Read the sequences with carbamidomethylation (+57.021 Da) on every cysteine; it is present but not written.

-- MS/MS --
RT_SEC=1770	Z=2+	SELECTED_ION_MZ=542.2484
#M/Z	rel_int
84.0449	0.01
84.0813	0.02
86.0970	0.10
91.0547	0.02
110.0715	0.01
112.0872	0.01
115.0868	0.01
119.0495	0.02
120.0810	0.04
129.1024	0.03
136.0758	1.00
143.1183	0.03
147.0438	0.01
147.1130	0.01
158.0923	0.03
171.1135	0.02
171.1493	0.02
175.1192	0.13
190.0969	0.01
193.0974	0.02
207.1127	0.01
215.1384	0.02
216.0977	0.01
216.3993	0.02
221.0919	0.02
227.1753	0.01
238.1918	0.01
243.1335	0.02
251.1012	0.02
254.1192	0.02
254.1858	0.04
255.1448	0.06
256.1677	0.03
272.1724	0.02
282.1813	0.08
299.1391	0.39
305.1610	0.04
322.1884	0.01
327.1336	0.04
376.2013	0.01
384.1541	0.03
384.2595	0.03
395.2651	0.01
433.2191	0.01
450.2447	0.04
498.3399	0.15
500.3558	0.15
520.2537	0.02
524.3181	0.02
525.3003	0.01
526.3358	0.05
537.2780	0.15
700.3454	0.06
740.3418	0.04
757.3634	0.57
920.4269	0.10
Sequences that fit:
* YYGYSGAFR | very high, 99%
Modifications: none
Error: +0.1 ppm
Explained intensity: 72%
Cleavages seen: 7 of 8
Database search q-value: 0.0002
Organism: Mus musculus
Precursor neutral mass: 1082.482 Da
Residues the ladder does not order: G6-A7
Explained peaks: y(1) +R at 175.1192; y(2) +F at 322.1884; y(4) +GA at 450.2447; y(5) +S at 537.2780; y(6) +Y at 700.3454; y(7) +G at 757.3634; y(8) +Y at 920.4269; b(2) +YY at 327.1336; b(3) +G at 384.1541; y(1)-NH3 at 158.0923; y(2)-NH3 at 305.1610; y(3)-NH3 at 376.2013; y(4)-NH3 at 433.2191; y(5)-NH3 at 520.2537; y(7)-NH3 at 740.3418; a(2) at 299.1391; int(YG-CO) at 193.0974; int(SGA) at 216.0977; int(YG) at 221.0919; int(YS) at 251.1012; imm R-NH3 at 112.0872; imm F at 120.0810; imm Y at 136.0758

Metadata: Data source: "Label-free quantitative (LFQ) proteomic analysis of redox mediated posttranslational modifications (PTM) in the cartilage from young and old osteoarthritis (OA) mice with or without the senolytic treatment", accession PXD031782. Sample: Mus musculus. Recorded for this sample: strain: C57BL/6; material: knee joint cartilage; health: osteoarthritis (anterior cruciate ligament transection). Proteins were proteolysed with trypsin. Acquisition was done on Q Exactive HF.